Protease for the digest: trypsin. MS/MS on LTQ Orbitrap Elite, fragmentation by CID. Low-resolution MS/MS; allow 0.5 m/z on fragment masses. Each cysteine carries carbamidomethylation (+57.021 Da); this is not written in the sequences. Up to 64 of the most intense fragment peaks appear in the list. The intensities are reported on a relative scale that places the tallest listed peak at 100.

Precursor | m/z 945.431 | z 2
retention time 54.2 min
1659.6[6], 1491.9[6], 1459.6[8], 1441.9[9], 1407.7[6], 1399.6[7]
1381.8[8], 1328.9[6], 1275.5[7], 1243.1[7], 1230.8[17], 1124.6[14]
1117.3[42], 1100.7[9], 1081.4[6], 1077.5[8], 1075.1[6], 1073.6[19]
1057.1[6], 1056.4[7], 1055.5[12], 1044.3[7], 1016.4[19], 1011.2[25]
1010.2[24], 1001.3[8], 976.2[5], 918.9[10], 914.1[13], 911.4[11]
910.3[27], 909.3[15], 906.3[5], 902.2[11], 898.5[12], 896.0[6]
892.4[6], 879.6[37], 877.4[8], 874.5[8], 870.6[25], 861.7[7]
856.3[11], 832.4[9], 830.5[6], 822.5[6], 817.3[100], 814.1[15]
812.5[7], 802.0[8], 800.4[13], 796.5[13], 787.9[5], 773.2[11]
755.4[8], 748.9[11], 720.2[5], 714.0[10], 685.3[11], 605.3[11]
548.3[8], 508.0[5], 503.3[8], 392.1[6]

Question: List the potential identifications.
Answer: NWETEITAQPDGGKTEN
Confidence: 0.99

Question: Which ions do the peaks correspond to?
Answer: a4 503.3, y5 548.3, y6 605.3, y7 720.2, b6-H2O 755.4, b6 773.2, y8-NH3 800.4, y8 817.3, b7-H2O 856.3, b7 874.5, b16++ or y16-H2O++ 879.6, y10 1016.4, b9-H2O 1055.5, b9 1073.6, y11 1117.3, y12 1230.8, b13-H2O 1381.8, b13 1399.6

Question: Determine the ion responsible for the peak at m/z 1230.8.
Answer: m/z 1230.8 is labelled y12, which refers to the last 12 residues (ITAQPDGGKTEN), charge 1+.

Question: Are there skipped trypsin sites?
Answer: 1, after K14.